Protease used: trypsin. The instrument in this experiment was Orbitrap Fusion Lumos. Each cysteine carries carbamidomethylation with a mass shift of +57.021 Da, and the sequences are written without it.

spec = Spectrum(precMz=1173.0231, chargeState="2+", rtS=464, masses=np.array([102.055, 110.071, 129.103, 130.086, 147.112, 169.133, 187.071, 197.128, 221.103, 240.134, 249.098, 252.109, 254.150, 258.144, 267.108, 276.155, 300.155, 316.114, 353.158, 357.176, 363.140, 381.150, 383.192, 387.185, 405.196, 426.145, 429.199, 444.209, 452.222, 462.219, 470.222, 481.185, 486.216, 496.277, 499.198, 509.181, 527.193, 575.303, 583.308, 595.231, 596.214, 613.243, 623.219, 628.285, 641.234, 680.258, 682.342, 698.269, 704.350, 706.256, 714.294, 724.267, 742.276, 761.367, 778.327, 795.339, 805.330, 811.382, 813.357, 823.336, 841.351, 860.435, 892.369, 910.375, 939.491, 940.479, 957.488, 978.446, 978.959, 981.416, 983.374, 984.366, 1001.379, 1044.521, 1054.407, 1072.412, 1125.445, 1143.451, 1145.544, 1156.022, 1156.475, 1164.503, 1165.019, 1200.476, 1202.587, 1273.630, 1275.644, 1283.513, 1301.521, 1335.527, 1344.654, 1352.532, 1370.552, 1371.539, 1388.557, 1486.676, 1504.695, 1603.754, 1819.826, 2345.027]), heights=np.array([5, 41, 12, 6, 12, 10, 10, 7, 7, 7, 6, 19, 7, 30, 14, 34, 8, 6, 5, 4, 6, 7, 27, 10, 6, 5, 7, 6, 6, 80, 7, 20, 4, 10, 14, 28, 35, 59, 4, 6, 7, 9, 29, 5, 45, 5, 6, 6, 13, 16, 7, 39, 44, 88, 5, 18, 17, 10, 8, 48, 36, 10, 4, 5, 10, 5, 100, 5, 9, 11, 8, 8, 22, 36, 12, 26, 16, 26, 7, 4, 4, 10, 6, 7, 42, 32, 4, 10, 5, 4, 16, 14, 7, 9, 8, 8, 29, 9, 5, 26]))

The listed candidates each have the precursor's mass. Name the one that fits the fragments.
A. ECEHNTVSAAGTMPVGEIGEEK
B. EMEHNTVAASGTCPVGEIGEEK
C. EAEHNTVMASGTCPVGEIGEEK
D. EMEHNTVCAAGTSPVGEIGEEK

EMEHNTVCAAGTSPVGEIGEEK, option D. Looking at matched b and y ions, we get 11 for A, 17 for B, 10 for C and 25 for D.

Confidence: confident, 99%
Peaks accounted for:
a1 102.055
Imm-H 110.071
y1-H2O 129.103
y1-NH3 130.086
y1 147.112
PV-CO internal 169.133
GE internal 187.071
PV internal 197.128
EH-H2O internal 249.098
HN internal 252.109
PVG internal 254.150
y2-H2O 258.144
EH internal 267.108
y2 276.155
GEI internal 300.155
GEE internal 316.114
HNT internal 353.158
GEIG internal 357.176
EHN-H2O internal 363.140
EHN internal 381.150
PVGE internal 383.192
y3-H2O 387.185
y3 405.196
EIGE internal 429.199
y4-H2O 444.209
HNTV internal 452.222
y4 462.219
PVGEI internal 496.277
a4 499.198
b4-H2O 509.181
b4 527.193
y5 575.303
a5 613.243
b5-H2O 623.219
b5 641.234
y6 704.350
b6-H2O 724.267
b6 742.276
y7 761.367
a7 813.357
b7-H2O 823.336
b7 841.351
y8 860.435
y9 957.488
b8-H2O 983.374
b8 1001.379
y10 1044.521
b9-H2O 1054.407
b9 1072.412
b10-H2O 1125.445
b10 1143.451
prec-NH3++ 1164.503
b11 1200.476
y12 1202.587
y13 1273.630
b12-H2O 1283.513
b12 1301.521
y14 1344.654
b13-H2O 1370.552
b13-NH3 1371.539
b13 1388.557
y15-H2O 1486.676
y15 1504.695
y16 1603.754
prec 2345.027